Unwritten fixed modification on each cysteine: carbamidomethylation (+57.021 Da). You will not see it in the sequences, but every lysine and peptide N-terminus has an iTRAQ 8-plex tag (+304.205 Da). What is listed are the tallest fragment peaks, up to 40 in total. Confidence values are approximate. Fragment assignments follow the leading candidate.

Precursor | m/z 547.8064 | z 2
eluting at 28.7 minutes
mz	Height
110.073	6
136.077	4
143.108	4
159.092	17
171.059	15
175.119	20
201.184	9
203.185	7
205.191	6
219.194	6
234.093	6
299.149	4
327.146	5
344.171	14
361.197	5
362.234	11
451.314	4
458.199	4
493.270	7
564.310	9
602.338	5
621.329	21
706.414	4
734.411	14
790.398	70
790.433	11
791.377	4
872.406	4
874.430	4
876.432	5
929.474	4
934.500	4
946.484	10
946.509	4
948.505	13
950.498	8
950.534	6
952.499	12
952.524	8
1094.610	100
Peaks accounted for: 175.12 y1 +R; 361.20 y2 +W; 602.34 y5 +AGI; 362.23 b1 +G; 493.27 b2 +M; 564.31 b3 +A; 621.33 b4 +G; 734.41 b5 +I; 344.17 y2-NH3; 1094.61 precursor; 159.09 immonium W
Ranked matches:
1. GMAGIWR - firm
Theoretical neutral mass: 1093.6009 Da
Matched intensity: 47%
Bond coverage: 6 of 6
Neutral mass: 1093.598 Da
Residues whose order the peaks leave open: none

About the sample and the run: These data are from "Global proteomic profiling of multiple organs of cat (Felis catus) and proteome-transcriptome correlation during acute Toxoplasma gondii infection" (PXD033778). Sample organism: Felis catus. Recorded for this sample: time: 7 days post-infection. Proteins were digested with trypsin. Spectrometer: TripleTOF 5600.